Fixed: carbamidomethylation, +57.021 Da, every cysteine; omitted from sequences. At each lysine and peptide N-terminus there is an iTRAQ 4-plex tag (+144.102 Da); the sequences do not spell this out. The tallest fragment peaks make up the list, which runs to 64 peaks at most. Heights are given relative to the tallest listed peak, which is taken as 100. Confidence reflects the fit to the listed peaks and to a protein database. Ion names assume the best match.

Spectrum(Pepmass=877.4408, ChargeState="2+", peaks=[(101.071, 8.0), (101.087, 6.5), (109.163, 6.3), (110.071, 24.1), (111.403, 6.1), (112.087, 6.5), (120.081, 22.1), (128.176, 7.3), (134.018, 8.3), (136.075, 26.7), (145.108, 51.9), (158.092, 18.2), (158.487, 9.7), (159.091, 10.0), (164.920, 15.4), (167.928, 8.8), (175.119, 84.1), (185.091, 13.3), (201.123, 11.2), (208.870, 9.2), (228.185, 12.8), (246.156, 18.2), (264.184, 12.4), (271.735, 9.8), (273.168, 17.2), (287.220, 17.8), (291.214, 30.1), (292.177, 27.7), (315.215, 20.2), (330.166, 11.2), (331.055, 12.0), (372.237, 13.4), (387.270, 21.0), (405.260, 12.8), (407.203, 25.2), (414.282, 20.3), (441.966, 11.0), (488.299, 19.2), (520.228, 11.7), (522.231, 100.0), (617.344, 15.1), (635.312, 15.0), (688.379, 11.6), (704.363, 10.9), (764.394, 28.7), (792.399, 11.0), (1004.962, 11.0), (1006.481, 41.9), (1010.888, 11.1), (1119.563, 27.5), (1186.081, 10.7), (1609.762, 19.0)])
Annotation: 175.119 [y1 +R]; 246.156 [y2 +A]; 704.363 [y6]; 1006.481 [y9 +TNS]; 1119.563 [y10 +I]; 292.177 [b1 +F]; 407.203 [b2 +N[+0.9840]]; 522.231 [b3 +D]; 635.312 [b4 +L]; 158.092 [y1-NH3]; 264.184 [a1]; 330.166 [int(SEI)]; 112.087 [R-NH3 immonium]; 120.081 [F immonium]; 145.108 [cleaved tag]
Candidate: FN[+0.9840]DLITNSESEIAR
Assignment confidence: secure
Lower-ranked matches: -
PTMs: deamidation on N2 | Formula: C72[13C]3H120N19[15N]O28 | Calculated mass: 1752.8652 Da | Error: +1.1 ppm | Explained intensity: 48% | Bonds covered: 8 of 13 | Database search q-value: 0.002 | Observed mass: 1752.867 Da | Order taken from the database: T6-S8, E9-I12

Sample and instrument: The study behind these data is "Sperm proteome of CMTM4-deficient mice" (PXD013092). Sample from Mus musculus. The sample: material: sperm; itraq mix: Cmtm4 knockout and wild type. Enzymatic digestion was performed using trypsin. Mass spectrometer: Q Exactive.